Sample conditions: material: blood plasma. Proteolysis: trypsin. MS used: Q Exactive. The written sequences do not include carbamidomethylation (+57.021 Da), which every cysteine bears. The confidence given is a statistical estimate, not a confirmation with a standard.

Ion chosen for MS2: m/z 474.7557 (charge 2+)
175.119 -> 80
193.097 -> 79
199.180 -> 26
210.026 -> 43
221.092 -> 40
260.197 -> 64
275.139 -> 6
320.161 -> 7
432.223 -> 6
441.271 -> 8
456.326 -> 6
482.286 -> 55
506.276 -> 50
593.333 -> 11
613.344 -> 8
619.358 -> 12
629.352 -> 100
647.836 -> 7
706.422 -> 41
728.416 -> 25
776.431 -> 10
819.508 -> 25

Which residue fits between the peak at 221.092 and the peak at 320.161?
The spacing comes out at 99.069. That corresponds to valine (V), residue mass 99.068.

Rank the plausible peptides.
GYVFGLHR (very strong, 98%)

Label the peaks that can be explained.
175.119 -> y1 | 482.286 -> y4 | 629.352 -> y5 | 728.416 -> y6 | 221.092 -> b2 | 320.161 -> b3 | 193.097 -> a2

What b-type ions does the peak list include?
b2 and b3.